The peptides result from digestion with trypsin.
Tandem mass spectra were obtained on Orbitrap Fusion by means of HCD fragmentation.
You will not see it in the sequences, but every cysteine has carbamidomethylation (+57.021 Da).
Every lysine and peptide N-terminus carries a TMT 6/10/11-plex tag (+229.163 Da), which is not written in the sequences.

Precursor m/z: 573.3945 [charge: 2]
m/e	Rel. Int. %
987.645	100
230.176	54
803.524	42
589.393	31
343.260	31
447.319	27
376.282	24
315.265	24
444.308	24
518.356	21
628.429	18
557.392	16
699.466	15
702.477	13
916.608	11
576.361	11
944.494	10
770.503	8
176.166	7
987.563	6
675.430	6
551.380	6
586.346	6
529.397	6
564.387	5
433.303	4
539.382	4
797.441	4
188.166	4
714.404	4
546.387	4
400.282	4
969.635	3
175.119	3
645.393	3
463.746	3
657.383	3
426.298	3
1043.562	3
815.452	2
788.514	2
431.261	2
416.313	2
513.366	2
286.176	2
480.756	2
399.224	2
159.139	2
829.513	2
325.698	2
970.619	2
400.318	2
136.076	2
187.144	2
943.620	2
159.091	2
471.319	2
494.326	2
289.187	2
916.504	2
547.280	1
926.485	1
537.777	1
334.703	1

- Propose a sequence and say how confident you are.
  ITIAAAK
Confidence: 0.99
Could also be: none close

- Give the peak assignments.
  315.265 a_1; 343.260 b_1; 376.282 y_1; 416.313 a_2; 426.298 b_2-H2O; 444.308 b_2; 447.319 y_2; 518.356 y_3; 529.397 a_3; 539.382 b_3-H2O; 557.392 b_3; 564.387 parent-H2O²⁺; 589.393 y_4; 628.429 b_4; 699.466 b_5; 702.477 y_5; 770.503 b_6; 803.524 y_6

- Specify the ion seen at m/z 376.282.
  Identity of m/z 376.282: y_1 - the last residue (K), charge 1+.

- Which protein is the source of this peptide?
  DNA-binding protein HU-beta (hupB, P0ACF6), residues 69 to 75.

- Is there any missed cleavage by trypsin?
  No, none.

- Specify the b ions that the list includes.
  b1, b2, b3, b4, b5 and b6.